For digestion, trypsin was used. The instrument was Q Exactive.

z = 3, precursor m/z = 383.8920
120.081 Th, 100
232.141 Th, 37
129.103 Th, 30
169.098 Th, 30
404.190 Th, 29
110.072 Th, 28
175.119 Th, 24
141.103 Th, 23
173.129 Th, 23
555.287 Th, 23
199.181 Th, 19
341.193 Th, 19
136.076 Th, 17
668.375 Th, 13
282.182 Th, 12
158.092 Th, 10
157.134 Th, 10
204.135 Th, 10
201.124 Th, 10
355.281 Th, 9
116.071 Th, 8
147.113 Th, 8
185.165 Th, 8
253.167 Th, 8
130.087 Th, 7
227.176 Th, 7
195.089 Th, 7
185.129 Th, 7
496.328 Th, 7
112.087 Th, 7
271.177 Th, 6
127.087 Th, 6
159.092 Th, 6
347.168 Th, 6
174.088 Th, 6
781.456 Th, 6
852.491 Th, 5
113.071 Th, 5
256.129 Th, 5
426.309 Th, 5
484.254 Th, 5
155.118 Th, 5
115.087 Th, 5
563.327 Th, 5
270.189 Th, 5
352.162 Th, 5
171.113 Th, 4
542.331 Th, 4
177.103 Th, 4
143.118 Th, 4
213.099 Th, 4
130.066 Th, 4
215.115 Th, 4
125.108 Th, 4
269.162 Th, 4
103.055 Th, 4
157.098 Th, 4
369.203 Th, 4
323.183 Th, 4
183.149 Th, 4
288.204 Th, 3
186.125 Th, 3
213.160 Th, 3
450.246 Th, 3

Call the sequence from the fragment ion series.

Precursor record: m/z 383.8920 | charge 3+ | neutral mass 1148.654 Da.

y series read C-terminus first; origin at water plus a proton (19.018):
y1 147.113: +128.095 = K
y2 204.135: +57.022 = G
y3 341.193: +137.058 = H
y4 484.254: +143.061 = E(+14.02)
y5 555.287: +71.033 = A
y6 668.375: +113.088 = L/I
y7 781.456: +113.081 = L/I
y8 852.491: +71.035 = A
End of the y ladder to MH+: 297.17 = a gap of unknown composition

Sequence with mass gaps: {297.17}ALLAE(me)HGK. L = Leu or Ile.

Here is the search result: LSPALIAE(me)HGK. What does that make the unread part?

The gap of 297.17 is LSP, calculated 297.169.
Total: 1148.655 Da calculated, 1148.654 Da from the precursor.

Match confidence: highly likely, 90%
Fragment assignments: 147.113 y1, 204.135 y2, 341.193 y3, 484.254 y4, 555.287 y5, 668.375 y6, 781.456 y7, 852.491 y8, 201.124 b2, 129.103 y1-H2O, 130.087 y1-NH3, 186.125 y2-H2O, 323.183 y3-H2O, 173.129 a2, 256.129 internal SPA, 282.182 internal PAL, 352.162 internal AE(me)H, 110.072 imm. H